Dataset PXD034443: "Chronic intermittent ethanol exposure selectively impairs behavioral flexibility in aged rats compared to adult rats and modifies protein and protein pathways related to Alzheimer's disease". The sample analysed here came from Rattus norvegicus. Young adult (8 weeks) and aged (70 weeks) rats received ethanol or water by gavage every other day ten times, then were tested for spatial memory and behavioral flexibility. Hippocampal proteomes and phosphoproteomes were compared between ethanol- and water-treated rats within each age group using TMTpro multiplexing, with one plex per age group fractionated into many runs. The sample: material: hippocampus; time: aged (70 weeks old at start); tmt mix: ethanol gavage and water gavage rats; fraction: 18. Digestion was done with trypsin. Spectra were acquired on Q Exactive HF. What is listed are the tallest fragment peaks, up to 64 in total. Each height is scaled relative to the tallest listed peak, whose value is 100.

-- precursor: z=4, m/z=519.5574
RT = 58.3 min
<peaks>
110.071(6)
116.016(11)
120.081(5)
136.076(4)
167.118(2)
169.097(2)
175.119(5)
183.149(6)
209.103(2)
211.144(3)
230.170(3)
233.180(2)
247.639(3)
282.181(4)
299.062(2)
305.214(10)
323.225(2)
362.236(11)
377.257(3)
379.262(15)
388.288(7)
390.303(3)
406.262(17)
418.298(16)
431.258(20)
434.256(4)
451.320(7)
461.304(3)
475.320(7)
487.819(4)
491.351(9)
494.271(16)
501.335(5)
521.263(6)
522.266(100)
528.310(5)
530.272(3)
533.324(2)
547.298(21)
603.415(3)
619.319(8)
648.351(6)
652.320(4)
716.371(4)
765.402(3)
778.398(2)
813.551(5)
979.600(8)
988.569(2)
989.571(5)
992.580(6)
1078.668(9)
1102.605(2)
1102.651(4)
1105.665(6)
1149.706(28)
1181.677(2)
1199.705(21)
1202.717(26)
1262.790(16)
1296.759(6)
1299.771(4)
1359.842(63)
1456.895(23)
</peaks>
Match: [TMTpro]-GC[Carbamidomethyl]PPPIAVK[TMTpro]PAFGR
ID confidence: 99%
Could also be: -
PTMs: a TMTpro tag on the N-terminus, carbamidomethylation on C2 and a TMTpro tag on K9; Precursor mass error: -0.1 ppm; Bond coverage: 10 of 13; Neutral mass: 2074.200 Da; Residues whose order the peaks leave open: P10-G13
Labelled peaks:
F immonium: 120.081
internal PA: 169.097
y1: 175.119
internal PI-CO: 183.149
internal PI: 211.144
internal PIA: 282.181
tag ion: 305.214
b1: 362.236
a2: 494.271
b2: 522.266
y5-NH3: 530.272
y5: 547.298
internal AVK[TMTpro]: 603.415
b3: 619.319
b4: 716.371
internal PIAVK[TMTpro]: 813.551
y6: 979.600
y7: 1078.668
y8: 1149.706
y9: 1262.790
y10: 1359.842
y11: 1456.895